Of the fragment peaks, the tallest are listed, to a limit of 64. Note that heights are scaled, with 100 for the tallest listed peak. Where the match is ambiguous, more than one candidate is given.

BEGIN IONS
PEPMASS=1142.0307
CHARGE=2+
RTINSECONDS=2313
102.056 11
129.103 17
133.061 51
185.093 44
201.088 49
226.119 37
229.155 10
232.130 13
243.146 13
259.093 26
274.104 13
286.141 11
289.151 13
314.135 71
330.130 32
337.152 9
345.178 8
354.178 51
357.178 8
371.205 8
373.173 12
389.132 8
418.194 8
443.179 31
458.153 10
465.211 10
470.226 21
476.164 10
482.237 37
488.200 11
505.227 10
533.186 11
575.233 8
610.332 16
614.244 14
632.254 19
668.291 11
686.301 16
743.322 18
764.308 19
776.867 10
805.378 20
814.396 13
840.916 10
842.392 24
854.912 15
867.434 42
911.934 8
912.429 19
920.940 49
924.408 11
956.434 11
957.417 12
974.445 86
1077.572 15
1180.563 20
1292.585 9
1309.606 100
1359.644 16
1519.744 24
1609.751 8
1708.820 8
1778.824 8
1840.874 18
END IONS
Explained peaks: b11 (1309.606), y10 (974.445), b3 (314.135), int. PQQ (354.178), y1 (133.061), y17²⁺ (920.940), int. AE (201.088), b2 (185.093), int. PQQQ (482.237), int. PQ (226.119), int. AEE (330.130), b4 (443.179), int. EE (259.093), b13 (1519.744), int. PLGSD (470.226), b10 (1180.563), y17-NH3²⁺ (912.429), y8 (764.308), y17 (1840.874), y13 (1359.644), int. PQQQK (610.332), int. SEG (274.104), y2 (232.130), y3 (289.151), y10-NH3 (957.417), int. LGSD (373.173), b8 (924.408), y5-NH3 (488.200), imm(E) (102.056), b6 (668.291), y10-H2O (956.434), a3 (286.141), y5 (505.227), b11-NH3 (1292.585), b16 (1778.824), int. DSEG (389.132), y17-H2O²⁺ (911.934), y4 (418.194)
First choice: [Acetyl]-AAEEPQQQKQEPLGSDSEGVN (99%)
Monoisotopic mass: 2282.0299 Da
Precursor mass error: +7.4 ppm
Intensity explained: 74%
Cleavages seen: 13 of 20
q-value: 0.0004
Neutral mass: 2282.047 Da
Order not fixed by the main ion series: A1-A2, P5-Q6, K9-Q10, P12-L13, G14-D16

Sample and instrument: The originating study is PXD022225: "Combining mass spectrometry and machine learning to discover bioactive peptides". Taxonomy: Mus musculus. Peptidome map of seven metabolically active mouse tissues (liver, muscle, ileum, brain, pancreas, epididymal and subcutaneous fat) from four diabetes-research mouse groups: leptin receptor-deficient db/db versus db/+ on C57BL/KS, and C57BL/6J on low-fat versus high-fat diet, with 12 animals per group. The data were used to train a machine learning model that ranks candidate bioactive peptides, some of which were then tested for function. Recorded for this sample: material: brain; strain: C57BL/KS; genotype: Lepr db/+; health: lean control; time: age 15 weeks. No protease was added before measurement. Fragmented by HCD.